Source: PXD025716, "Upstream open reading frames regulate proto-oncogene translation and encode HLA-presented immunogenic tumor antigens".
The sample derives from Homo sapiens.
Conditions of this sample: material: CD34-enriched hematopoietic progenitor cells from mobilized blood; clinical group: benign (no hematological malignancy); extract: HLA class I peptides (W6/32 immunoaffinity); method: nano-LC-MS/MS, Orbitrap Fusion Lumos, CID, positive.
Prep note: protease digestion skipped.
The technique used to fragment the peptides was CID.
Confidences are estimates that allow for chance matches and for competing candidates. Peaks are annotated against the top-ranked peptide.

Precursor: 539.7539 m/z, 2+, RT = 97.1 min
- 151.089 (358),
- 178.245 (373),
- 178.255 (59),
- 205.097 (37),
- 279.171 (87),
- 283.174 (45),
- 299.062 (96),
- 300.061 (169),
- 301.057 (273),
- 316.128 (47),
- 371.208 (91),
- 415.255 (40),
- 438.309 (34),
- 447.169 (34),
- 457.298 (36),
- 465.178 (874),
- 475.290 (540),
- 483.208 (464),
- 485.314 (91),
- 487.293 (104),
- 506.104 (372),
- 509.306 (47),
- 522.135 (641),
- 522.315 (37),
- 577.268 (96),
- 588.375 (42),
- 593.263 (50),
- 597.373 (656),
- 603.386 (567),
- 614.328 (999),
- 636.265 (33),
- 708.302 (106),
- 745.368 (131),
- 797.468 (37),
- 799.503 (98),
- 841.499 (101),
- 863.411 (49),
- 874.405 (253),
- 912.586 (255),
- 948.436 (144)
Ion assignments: y1 +W 205.097, y3 +ME 465.178, y6 +SGV 708.302, b3 +LAW 371.208, b6 +SGV 614.328, b7 +M 745.368, b8 +E 874.405, y2-H2O 316.128, y3-H2O 447.169
Proposed peptide: LAWSGVMEW
Certainty: 99%
Other candidates: -
Formula: C51H71N11O13S
Calculated monoisotopic mass: 1077.4954 Da
Matched intensity: 30%
Bond coverage: 4 of 8
Source protein: Prostate tumor-overexpressed gene 1 protein (PTOV1, Q86YD1)
Protein positions: 258-266
Stretches of unproven order: L1-W3, S4-V6
Probably mixed in: KTFLIPVLF, 2+, precursor 539.34. Ions: y2 279.171, y4 475.290, y5 588.375, b5 603.386, b7 799.503, b8 912.586